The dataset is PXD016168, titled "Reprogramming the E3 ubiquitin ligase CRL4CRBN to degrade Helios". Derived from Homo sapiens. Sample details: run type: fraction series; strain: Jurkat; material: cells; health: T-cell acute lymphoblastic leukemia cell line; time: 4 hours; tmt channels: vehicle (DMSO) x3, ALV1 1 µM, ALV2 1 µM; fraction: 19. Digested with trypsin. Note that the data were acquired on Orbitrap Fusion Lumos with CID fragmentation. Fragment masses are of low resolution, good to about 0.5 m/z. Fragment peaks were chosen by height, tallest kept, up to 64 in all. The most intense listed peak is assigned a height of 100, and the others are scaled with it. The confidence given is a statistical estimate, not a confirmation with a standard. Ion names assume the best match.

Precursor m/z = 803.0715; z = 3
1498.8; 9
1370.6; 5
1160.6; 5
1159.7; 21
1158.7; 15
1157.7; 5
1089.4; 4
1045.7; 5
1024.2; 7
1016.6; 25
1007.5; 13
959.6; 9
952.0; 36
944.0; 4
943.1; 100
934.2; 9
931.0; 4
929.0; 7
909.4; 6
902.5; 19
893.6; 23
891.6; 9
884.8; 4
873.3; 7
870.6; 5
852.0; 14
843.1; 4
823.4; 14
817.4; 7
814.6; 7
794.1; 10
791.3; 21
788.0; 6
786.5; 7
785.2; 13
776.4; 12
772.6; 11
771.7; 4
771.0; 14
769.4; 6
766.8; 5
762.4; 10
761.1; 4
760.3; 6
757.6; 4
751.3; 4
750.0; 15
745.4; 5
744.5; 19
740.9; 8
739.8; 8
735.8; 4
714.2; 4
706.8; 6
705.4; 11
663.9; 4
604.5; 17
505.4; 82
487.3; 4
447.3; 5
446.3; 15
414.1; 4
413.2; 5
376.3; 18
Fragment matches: [(376.3, "y1"), (487.3, "y2-H2O"), (505.4, "y2"), (604.5, "y3"), (705.4, "y4"), (744.5, "y5-H2O"), (745.4, "y5-H2O isotope"), (750.0, "b14²⁺"), (762.4, "y5"), (769.4, "y11²⁺"), (823.4, "b15²⁺"), (852.0, "b16²⁺"), (893.6, "b17-H2O²⁺"), (902.5, "b17²⁺"), (909.4, "y6"), (931.0, "y14-H2O²⁺"), (943.1, "b18-H2O²⁺"), (952.0, "b18²⁺"), (959.6, "y15-H2O²⁺"), (1007.5, "b19-H2O²⁺"), (1016.6, "b19²⁺"), (1024.2, "y16-H2O²⁺"), (1370.6, "b13"), (1498.8, "b14")]
Top hit: GDVAEGDLIEHFSQFGTVEK(tmt) - 90%
Modifications: a TMT 6/10/11-plex tag on K20
Molecular formula: C104[13C]4H164N25[15N]O36
Calculated monoisotopic mass: 2406.1906 Da
Precursor error: +0.9 ppm
Bond coverage: 8 of 19
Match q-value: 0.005
Order taken from the database: G1-I9, E10-S13